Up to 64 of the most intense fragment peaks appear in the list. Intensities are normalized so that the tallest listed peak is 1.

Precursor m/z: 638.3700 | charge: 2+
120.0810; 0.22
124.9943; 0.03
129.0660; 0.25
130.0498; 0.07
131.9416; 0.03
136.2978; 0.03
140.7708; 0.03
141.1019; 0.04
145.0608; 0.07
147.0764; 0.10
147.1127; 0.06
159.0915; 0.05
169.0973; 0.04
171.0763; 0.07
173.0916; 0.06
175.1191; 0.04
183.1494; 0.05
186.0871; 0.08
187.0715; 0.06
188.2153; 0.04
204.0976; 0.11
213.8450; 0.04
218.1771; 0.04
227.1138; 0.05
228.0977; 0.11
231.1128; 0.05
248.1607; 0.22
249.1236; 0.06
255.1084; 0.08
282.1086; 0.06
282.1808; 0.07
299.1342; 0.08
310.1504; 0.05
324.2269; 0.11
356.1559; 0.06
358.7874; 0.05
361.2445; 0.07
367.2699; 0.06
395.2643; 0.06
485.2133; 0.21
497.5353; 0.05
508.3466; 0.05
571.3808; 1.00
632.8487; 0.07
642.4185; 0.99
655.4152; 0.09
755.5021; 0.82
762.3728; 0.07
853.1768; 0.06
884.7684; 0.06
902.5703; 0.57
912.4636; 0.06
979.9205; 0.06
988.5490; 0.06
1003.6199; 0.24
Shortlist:
* GAGSTFIAPLLTK - 0.99
Mods: none; Chemical formula: C59H98N14O17; Error: +1.6 ppm; Matched intensity: 71%; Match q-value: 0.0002; Protein match: Phosphate-binding protein PstS (THSYN_30850, A0A2K8UI96); Residues: 48-60; Organism: Candidatus Thiodictyon; Neutral mass: 1274.725 Da; Order not fixed by the main ion series: G1-A2, P9-L10
Fragment assignments: 147.1127 = y1, 248.1607 = y2, 361.2445 = y3, 571.3808 = y5, 642.4185 = y6, 755.5021 = y7, 902.5703 = y8, 1003.6199 = y9, 129.0660 = b2, 186.0871 = b3, 255.1084 = b4-H2O, 356.1559 = b5-H2O, 141.1019 = internal-AP-CO, 145.0608 = internal-GS, 169.0973 = internal-AP, 231.1128 = internal-TF-H2O, 249.1236 = internal-TF, 282.1808 = internal-IAP, 324.2269 = internal-PLL, 395.2643 = internal-IAPL, 120.0810 = immonium F

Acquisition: The sample was taken from Candidatus Thiodictyon syntrophicum str. Cad16. Purple sulfur bacterium str. Cad16T cultures were incubated in dialysis bags in the Lake Cadagno chemocline for three months. Samples were taken during day (light) and night (dark) to compare the proteome by label-free quantitative proteomics. Recorded for this sample: strain: Cad16T; genome: GCA_002813775.1; material: cells from in situ dialysis bag culture; medium: autotrophic Pfennig's medium II; setting: Lake Cadagno chemocline, in situ. Cleaved with trypsin. Fragment spectra were generated by HCD and measured on Q Exactive.